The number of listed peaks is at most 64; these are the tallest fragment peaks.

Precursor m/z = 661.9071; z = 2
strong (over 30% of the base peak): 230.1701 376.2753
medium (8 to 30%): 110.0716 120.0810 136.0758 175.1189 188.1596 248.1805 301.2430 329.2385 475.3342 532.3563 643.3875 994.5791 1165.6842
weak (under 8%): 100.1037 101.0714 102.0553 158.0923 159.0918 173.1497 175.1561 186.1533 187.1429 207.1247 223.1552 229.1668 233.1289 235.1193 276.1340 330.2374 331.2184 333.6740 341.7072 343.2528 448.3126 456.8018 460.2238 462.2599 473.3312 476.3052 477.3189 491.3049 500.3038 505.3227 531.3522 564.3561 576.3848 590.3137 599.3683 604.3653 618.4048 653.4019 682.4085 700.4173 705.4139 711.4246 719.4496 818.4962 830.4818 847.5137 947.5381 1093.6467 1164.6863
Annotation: 376.2753: y(1) +K(+229.16), 505.3227: y(2) +E, 618.4048: y(3) +L, 719.4496: y(4) +T, 847.5137: y(5) +Q, 994.5791: y(6) +F, 329.2385: b(1) +(+229.16)-V, 476.3052: b(2) +F, 604.3653: b(3) +Q, 705.4139: b(4) +T, 818.4962: b(5) +L, 947.5381: b(6) +E, 830.4818: y(5)-NH3, 301.2430: a(1), 448.3126: a(2), 101.0714: imm Q, 102.0553: imm E, 120.0810: imm F, 230.1701: whole tag
Possible peptides:
* (+229.16)-VFQTLEK(+229.16) (99%)
Mods: a TMT 6/10/11-plex tag on the N-terminus and a TMT 6/10/11-plex tag on K7
Chemical formula: C56[13C]8H105N11[15N]2O16
Theoretical neutral mass: 1321.8011 Da
Precursor error: -1.1 ppm
Matched intensity: 52%
Backbone bonds with an ion: 6 of 6
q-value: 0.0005
From protein: Complement component 5 (C5, A0A0F6QMJ3)
Position in protein: 623-629
Residues the ladder does not order: none

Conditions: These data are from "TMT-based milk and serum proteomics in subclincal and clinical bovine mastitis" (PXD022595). The origin of the sample is Bos taurus. BCA protein assay; 35 µg protein reduced (DTT), alkylated (IAA), acetone-precipitated, trypsin-digested; TMT sixplex labelling with pooled internal standard; DDA LC-MS/MS on Q Exactive. For digestion, trypsin was used. Data were collected on Q Exactive.